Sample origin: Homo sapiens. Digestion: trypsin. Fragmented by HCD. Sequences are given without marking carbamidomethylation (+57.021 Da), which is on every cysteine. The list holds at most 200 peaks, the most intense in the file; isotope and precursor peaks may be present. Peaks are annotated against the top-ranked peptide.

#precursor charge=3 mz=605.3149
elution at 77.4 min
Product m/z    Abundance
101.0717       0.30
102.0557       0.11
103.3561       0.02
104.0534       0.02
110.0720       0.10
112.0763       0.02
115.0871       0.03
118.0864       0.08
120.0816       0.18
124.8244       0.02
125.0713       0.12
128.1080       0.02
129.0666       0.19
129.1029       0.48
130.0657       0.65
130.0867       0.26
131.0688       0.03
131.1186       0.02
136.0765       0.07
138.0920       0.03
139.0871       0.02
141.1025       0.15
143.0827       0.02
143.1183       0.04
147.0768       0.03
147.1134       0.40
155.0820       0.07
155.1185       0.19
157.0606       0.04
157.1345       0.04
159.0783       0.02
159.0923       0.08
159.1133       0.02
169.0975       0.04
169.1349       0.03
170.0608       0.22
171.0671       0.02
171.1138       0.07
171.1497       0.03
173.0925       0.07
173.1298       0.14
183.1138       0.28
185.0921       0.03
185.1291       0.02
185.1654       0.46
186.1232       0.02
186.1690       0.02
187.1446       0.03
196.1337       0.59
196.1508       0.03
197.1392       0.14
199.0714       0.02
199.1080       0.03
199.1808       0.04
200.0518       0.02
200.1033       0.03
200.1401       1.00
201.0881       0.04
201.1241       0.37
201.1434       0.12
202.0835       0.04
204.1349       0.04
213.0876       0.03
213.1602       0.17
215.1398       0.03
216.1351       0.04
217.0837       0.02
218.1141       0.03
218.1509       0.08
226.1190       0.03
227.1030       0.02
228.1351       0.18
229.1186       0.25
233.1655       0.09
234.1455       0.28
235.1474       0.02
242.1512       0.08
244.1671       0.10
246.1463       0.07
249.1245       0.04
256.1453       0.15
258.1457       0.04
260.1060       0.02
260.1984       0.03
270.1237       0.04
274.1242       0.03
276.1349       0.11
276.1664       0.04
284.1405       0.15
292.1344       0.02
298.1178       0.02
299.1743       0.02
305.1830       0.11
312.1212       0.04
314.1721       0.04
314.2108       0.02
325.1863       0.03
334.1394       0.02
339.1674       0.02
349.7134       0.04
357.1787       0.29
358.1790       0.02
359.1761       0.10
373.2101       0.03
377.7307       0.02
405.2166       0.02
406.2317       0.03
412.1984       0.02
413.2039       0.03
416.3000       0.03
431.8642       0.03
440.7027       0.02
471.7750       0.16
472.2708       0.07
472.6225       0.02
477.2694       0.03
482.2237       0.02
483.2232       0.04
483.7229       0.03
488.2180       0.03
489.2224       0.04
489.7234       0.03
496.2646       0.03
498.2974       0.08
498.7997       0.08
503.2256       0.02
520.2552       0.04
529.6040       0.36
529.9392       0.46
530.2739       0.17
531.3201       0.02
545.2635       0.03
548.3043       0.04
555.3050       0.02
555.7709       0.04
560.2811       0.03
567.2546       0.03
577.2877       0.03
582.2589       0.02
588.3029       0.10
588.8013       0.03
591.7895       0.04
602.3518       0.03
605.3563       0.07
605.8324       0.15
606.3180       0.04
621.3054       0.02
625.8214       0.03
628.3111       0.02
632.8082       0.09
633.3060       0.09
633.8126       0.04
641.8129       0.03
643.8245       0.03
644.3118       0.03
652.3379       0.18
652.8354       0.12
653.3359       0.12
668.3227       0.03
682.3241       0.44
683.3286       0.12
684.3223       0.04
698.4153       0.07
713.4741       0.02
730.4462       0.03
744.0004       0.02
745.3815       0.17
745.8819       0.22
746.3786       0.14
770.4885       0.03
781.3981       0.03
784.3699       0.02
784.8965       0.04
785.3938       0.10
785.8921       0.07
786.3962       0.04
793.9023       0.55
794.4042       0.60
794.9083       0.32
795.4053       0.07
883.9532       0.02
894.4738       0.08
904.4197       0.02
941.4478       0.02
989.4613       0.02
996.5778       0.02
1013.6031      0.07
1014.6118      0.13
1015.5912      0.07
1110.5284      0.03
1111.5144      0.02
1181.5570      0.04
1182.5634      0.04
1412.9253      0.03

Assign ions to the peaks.
101.0717 -> immonium Q, 102.0557 -> immonium E, 129.1029 -> y1-H2O, 130.0867 -> y1-NH3, 147.1134 -> y1, 159.0923 -> immonium W, 200.1401 -> a2, 201.1434 -> a2 M+1, 216.1351 -> y2-H2O, 228.1351 -> b2, 234.1455 -> y2, 235.1474 -> y2 M+1, 242.1512 -> int. VAA, 305.1830 -> y3, 325.1863 -> b3, 357.1787 -> int. DVAA, 358.1790 -> int. DVAA M+1, 406.2317 -> y4, 412.1984 -> int. PWQ, 477.2694 -> y5, 529.6040 -> y14+++, 529.9392 -> y14+++ M+1, 530.2739 -> y14+++ M+2, 548.3043 -> y6, 588.3029 -> y11++, 588.8013 -> y11++ M+1, 643.8245 -> y12-NH3++, 652.3379 -> y12++, 652.8354 -> y12++ M+1, 653.3359 -> y12++ M+2, 745.3815 -> y13++, 745.8819 -> y13++ M+1, 746.3786 -> y13++ M+2, 784.8965 -> y14-H2O++, 785.3938 -> y14-NH3++, 785.8921 -> y14-NH3++ M+1, 786.3962 -> y14-NH3++ M+2, 793.9023 -> y14++, 794.4042 -> y14++ M+1, 794.9083 -> y14++ M+2, 795.4053 -> y14++ M+3

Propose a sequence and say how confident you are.
NLPWQQERDVAATASK
Certainty: near certain, 99%